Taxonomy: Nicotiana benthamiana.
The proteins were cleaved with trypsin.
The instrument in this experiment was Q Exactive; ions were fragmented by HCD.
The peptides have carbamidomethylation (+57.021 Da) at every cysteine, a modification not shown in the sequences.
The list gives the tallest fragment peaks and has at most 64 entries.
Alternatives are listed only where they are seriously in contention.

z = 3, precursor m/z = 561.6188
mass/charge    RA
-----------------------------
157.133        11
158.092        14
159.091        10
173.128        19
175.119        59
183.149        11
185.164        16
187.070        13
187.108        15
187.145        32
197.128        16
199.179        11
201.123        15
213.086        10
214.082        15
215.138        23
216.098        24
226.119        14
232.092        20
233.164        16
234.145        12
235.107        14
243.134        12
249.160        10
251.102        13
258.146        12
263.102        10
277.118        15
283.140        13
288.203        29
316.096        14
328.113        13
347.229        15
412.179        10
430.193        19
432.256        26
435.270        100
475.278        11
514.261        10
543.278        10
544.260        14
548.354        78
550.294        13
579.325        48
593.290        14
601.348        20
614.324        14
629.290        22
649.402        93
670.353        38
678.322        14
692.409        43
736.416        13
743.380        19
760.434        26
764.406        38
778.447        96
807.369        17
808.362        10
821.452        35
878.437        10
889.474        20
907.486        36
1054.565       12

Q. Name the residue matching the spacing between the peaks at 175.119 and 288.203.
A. The peaks are 113.084 apart, matching leucine or isoleucine (L/I) with residue mass 113.084.

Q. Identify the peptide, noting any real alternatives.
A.
1. VSQGAADFEETLFIR (prob. 99%)

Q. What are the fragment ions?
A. y1-NH3 158.092; y1 175.119; AD internal 187.070; b2 187.108; TL-CO internal 187.145; TL-H2O internal 197.128; TL internal 215.138; SQ internal 216.098; DF-CO internal 235.107; DF internal 263.102; FE internal 277.118; y2 288.203; y3 435.270; b6 514.261; y4 548.354; b7 629.290; y5 649.402; y6-H2O 760.434; y6 778.447; y7-H2O 889.474; y7 907.486; y8 1054.565

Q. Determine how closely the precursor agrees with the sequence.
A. The calculated m/z is 561.6177, so the error is +2.0 ppm.

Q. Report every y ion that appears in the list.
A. y1, y2, y3, y4, y5, y6, y7 and y8.

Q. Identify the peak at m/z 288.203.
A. The ion y2 accounts for m/z 288.203: the last 2 residues (IR), charge 1+.

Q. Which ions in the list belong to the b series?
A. b2, b6 and b7.